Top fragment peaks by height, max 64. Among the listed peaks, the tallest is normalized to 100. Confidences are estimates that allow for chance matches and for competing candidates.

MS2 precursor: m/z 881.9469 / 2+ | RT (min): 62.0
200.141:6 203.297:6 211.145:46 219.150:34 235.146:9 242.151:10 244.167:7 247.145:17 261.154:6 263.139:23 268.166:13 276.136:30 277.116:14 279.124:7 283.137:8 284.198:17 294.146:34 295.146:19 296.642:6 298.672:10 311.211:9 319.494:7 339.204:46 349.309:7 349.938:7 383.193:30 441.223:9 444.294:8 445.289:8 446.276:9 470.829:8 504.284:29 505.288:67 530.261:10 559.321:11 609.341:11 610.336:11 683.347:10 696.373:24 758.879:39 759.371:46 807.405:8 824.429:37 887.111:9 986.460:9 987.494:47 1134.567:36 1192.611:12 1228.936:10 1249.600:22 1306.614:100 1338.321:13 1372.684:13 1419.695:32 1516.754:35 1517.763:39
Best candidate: VFPLGDFYQSYSAIR
Estimated probability: 0.99
Modified residues: none; Elemental formula: C84H119N19O23; Calculated mass: 1761.8726 Da; Share of listed intensity explained: 47%; Source protein: Carboxylesterase 5A isoform X1 (LOC113518862, A0A6J1WV80); Position in protein: 411-425; Taxon: Galleria mellonella; Observed mass: 1761.879 Da; Order taken from the database: V1-F2, S12-R15
Ion assignments:
200.141 6 unassigned
203.297 6 unassigned
211.145 46 unassigned
219.150 34 a2
235.146 9 unassigned
242.151 10 unassigned
244.167 7 unassigned
247.145 17 b2
261.154 6 unassigned
263.139 23 unassigned
268.166 13 internal PLG
276.136 30 unassigned
277.116 14 unassigned
279.124 7 unassigned
283.137 8 unassigned
284.198 17 unassigned
294.146 34 unassigned
295.146 19 unassigned
296.642 6 unassigned
298.672 10 unassigned
311.211 9 unassigned
319.494 7 unassigned
339.204 46 unassigned
349.309 7 unassigned
349.938 7 unassigned
383.193 30 internal PLGD
441.223 9 unassigned
444.294 8 unassigned
445.289 8 unassigned
446.276 9 y4
470.829 8 unassigned
504.284 29 unassigned
505.288 67 unassigned
530.261 10 internal PLGDF
559.321 11 unassigned
609.341 11 y5
610.336 11 unassigned
683.347 10 unassigned
696.373 24 y6
758.879 39 y13^2
759.371 46 unassigned
807.405 8 y7-NH3
824.429 37 y7
887.111 9 unassigned
986.460 9 unassigned
987.494 47 y8
1134.567 36 y9
1192.611 12 unassigned
1228.936 10 unassigned
1249.600 22 y10
1306.614 100 y11
1338.321 13 unassigned
1372.684 13 unassigned
1419.695 32 y12
1516.754 35 y13
1517.763 39 y13 iso1

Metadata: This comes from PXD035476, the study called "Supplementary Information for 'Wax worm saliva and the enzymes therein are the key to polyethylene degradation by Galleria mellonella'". The material is from Galleria mellonella. Saliva diluted in Tris-Cl/NaCl/DTT/glycerol buffer; tryptic peptides separated on Easy-nLC 1000 with PepMap C18 (15 cm), 60 min gradient; Q Exactive HF, data-dependent top-15 HCD, positive mode; Sequest/Proteome Discoverer search. Sample conditions: material: saliva; time: larva; medium: beeswax. Proteolytic enzyme: trypsin. Instrument of acquisition: Q Exactive HF.